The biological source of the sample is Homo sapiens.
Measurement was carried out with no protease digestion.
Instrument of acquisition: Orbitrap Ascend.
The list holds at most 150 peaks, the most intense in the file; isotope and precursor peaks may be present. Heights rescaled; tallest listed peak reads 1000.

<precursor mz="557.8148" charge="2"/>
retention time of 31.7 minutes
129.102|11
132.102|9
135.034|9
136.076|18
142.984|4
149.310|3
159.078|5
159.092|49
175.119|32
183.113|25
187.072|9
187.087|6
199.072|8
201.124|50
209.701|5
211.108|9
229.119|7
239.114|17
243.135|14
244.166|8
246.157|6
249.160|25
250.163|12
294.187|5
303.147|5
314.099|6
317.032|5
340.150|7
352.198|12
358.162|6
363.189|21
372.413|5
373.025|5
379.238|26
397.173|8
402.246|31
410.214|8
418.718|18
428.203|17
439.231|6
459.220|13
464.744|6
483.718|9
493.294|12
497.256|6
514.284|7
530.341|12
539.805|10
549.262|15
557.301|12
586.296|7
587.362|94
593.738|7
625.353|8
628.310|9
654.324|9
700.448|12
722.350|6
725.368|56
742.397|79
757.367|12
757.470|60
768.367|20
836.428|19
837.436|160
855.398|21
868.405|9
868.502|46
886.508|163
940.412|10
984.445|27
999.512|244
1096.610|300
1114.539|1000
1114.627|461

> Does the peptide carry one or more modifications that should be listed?
No, there is none to report.

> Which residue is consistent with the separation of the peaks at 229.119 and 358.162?
That is a gap of 129.043, so it matches glutamate (E) (residue mass 129.043).

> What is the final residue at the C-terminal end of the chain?
R = arginine.

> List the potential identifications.
1. EVEGLGKGVAR (confident, 99%)

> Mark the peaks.
y1 +R (175.119); y2 +A (246.157); y4 +GV (402.246); y5 +K (530.341); y6 +G (587.362); y6²⁺ (294.187); y7 +L (700.448); y8 +G (757.470); y8²⁺ (379.238); y9 +E (886.508); y10²⁺ +V (493.294); b2 +EV (229.119); b3 +E (358.162); y9-H2O (868.502); b2-H2O (211.108); b3-H2O (340.150); b4-H2O (397.173); a2 (201.124); precursor (1114.627)
Likely interfering peptide: THISSQNSEL, 2+, precursor 558.27. Ions: y1 (132.102); b2 (239.114); b3 (352.198); b4 (439.231); b6 (654.324); b7 (768.367); b8 (855.398); b9 (984.445)